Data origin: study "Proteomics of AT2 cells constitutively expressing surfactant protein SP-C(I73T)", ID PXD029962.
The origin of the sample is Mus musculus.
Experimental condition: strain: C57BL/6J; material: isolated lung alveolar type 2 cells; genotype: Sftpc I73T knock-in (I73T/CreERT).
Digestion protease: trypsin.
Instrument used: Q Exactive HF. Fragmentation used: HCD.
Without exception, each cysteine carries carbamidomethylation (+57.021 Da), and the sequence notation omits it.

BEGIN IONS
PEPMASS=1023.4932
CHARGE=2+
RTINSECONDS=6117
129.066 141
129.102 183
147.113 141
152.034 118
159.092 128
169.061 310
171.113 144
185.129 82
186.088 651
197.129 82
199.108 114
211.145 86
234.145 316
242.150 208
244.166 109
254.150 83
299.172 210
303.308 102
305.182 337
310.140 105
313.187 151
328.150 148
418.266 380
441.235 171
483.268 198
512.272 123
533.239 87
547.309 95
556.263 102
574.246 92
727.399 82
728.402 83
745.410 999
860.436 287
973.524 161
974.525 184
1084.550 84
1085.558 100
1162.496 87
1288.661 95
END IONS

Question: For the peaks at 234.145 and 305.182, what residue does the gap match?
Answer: The gap is 71.037, which matches alanine (A), residue mass 71.037.

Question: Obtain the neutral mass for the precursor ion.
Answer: First m/z − 1.00728, then × 2: 2044.972 Da.

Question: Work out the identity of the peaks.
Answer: y7 at 745.410, b2 at 186.088, y4 at 418.266, y3 at 305.182, y2 at 234.145, b2-NH3 at 169.061, y8 at 860.436, b3 at 299.172, int. QL at 242.150, y9 iso1 at 974.525, y1-H2O at 129.102, int. PTEL at 441.235, y9 at 973.524, int. PTE at 328.150, int. LG at 171.113, y1 at 147.113, immonium W at 159.092, int. PTELA at 512.272, int. PT at 199.108, int. PTE-H2O at 310.140, y10-NH3 iso1 at 1085.558, y5 at 547.309, y10-NH3 at 1084.550, y7-H2O at 727.399, int. LA at 185.129

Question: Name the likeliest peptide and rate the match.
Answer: GQLGSSNDWQLDPTELASK (99%)

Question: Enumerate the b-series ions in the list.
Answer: b2 and b3.

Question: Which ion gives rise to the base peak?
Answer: Assignment for m/z 745.410: y7, i.e. the last 7 residues (PTELASK), charge 1+.